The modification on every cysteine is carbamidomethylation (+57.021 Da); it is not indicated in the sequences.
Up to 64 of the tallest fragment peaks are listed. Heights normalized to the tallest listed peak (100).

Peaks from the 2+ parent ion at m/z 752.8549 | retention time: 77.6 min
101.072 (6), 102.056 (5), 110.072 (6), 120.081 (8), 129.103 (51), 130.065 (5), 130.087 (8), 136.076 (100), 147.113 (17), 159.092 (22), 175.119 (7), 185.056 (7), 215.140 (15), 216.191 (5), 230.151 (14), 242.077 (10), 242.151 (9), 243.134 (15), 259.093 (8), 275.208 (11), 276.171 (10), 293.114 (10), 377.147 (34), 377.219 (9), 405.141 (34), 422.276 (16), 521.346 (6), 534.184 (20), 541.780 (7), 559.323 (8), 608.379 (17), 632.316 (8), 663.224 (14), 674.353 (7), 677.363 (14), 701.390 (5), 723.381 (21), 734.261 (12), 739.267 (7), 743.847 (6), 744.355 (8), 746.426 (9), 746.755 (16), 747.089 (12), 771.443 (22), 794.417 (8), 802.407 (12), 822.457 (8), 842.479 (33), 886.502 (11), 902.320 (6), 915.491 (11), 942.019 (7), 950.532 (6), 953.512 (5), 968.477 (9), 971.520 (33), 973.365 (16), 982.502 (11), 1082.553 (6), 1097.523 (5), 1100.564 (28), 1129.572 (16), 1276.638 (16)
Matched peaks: imm(E) (102.06); imm(F) (120.08); y1-H2O (129.10); y1-NH3 (130.09); imm(Y) (136.08); y1 (147.11); b2 (185.06); b3 (242.08); internal EE (259.09); y2 (275.21); internal FK (276.17); internal YE (293.11); a4 (377.15); y6-H2O++ (377.22); b4 (405.14); y3 (422.28); y4 (521.35); b5 (534.18); y9-H2O++ (541.78); y5 (608.38); y10++ (632.32); b6 (663.22); b7 (734.26); precursor-H2O++ (743.85); precursor-H2O++ M+1 (744.36); y6 (771.44); y7 (842.48); y8-H2O (953.51); y8 (971.52); y9-H2O (1082.55); y9 (1100.56)
Proposed sequence: SN(-17.03)GYEEAYSVFKK, probability 75% / something else, probability 25%
Precursor neutral mass: 1503.695 Da

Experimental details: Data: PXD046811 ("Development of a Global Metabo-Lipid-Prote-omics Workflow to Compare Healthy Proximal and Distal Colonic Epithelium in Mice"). The material is from Mus musculus. Digestion: trypsin. Instrument used: Q Exactive HF-X. Fragmentation used: HCD.